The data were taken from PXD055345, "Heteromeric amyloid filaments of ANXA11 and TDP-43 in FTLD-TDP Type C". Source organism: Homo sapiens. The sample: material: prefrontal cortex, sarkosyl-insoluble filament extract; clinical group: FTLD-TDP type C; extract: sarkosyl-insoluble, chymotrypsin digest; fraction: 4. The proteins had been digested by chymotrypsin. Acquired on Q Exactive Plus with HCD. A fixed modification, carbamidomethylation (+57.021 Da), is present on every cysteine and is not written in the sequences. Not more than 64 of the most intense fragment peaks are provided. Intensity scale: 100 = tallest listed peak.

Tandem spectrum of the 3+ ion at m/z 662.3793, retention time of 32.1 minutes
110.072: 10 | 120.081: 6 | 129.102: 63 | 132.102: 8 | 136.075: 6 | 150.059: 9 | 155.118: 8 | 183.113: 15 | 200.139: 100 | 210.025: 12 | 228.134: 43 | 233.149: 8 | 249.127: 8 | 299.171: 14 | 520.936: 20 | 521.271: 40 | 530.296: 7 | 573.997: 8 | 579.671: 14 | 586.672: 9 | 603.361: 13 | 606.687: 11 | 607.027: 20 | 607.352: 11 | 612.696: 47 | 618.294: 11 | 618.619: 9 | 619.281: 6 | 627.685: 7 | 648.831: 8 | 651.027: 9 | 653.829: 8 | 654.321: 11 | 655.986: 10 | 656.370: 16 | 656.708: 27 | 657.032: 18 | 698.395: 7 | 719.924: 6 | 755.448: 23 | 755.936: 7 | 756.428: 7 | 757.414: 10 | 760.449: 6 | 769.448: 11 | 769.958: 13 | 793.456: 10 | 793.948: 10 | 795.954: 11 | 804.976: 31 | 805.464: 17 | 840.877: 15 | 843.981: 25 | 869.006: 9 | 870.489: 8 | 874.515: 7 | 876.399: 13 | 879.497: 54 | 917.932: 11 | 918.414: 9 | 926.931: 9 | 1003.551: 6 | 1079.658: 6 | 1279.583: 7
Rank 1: NLATKQTPKEGVKVNKVM [99%]
Modified residues: none
Molecular formula: C86H153N25O26S
Theoretical neutral mass: 1984.1139 Da
Error: +1.1 ppm
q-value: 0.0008
Neutral mass: 1984.116 Da
Cleavage: one end was not made by the enzyme
Fragment annotation: y1 (150.059), a2 (200.139), b2 (228.134), y2 (249.127), b3 (299.171), y16+++ (586.672), b6 (656.370), p-NH3+++ (656.708), b13++ (698.395), b7 (757.414), y14++ (793.456), b15-H2O++ (795.954), y15++ (843.981), b16++ (869.006), y16-H2O++ (870.489), y8 (874.515), y16++ (879.497), y9 (1003.551)